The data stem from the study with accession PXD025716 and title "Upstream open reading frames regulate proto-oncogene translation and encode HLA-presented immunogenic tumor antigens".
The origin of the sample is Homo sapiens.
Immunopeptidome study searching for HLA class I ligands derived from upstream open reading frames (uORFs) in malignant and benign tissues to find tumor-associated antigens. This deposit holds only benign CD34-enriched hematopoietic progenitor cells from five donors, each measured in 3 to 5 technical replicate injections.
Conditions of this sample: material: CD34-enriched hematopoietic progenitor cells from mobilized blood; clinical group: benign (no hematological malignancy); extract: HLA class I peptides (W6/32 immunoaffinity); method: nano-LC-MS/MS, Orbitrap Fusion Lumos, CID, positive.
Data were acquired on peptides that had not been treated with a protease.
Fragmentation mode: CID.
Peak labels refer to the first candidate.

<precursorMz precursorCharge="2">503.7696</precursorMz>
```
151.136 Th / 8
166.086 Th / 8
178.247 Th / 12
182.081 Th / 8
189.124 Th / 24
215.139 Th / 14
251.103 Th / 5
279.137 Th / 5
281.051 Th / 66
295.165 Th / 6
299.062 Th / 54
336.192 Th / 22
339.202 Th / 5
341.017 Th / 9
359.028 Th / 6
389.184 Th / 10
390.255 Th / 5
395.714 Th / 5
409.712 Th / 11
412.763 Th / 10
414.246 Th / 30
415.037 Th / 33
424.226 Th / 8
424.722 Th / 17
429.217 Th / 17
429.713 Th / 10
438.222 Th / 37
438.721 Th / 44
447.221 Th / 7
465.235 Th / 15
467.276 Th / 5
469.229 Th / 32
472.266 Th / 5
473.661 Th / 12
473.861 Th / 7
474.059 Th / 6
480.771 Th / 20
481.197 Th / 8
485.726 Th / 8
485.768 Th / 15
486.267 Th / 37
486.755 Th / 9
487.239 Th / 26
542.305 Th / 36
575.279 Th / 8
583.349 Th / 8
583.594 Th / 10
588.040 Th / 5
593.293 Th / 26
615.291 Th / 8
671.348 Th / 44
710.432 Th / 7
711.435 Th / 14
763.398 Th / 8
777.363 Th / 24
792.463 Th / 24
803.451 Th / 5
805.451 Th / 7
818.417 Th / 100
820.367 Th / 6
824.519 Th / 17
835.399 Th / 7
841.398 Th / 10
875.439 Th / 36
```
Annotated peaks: {"y2 +GL": 189.124, "y3 +F": 336.192, "y4 +E": 465.235, "y5 +Q": 593.293, "y7 +AV": 763.398, "b4": 414.246, "b5 +Q": 542.305, "b6 +E": 671.348, "b7 +F": 818.417, "b7^2": 409.712, "b8 +G": 875.439, "b8^2": 438.222, "y4-H2O": 447.221, "y5-H2O": 575.279, "b8-H2O^2": 429.217, "b8-NH3^2": 429.713}
Interpretation: SRAVQEFGL [0.99]
PTMs: none | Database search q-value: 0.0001 | Protein match: PRELI domain-containing protein 1, mitochondrial (PRELID1, Q9Y255) | Protein positions: 140-148 | Precursor neutral mass: 1005.525 Da | Order taken from the database: S1-R2, A3-V4